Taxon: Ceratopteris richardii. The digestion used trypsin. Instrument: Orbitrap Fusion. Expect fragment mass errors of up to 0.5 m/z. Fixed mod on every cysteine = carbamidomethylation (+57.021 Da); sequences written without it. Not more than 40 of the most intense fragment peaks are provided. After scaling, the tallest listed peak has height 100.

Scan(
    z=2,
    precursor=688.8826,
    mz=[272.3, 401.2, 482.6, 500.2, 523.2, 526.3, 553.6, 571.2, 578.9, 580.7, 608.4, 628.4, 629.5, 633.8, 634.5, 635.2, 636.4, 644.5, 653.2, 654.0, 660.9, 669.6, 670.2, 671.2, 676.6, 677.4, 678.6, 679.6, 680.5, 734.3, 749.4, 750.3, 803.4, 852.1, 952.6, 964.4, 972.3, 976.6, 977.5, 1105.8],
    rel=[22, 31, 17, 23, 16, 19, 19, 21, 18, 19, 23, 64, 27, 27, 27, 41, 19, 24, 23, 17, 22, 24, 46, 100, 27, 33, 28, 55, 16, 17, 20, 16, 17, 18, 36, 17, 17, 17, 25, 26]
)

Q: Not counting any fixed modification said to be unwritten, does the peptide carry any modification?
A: No modifications to list.

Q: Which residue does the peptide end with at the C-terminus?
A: Arginine [R].

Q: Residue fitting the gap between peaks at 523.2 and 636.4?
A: Observed 113.2, residue mass 113.1, matched to leucine or isoleucine (L/I).

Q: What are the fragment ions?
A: y2 at 272.3, y3 at 401.2, y4 at 500.2, y5 at 571.2, y6 at 628.4, b4 at 523.2, b5 at 636.4, b6 at 749.4, b9 at 976.6, b10 at 1105.8, y9-NH3 at 952.6, a5 at 608.4, precursor-H2O(2+) at 679.6, y6+i at 629.5

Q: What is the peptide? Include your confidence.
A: FFLDLLGAVEPR
Conf.: 99%
Alternative assignments: n/a

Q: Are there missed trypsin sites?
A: The peptide contains none.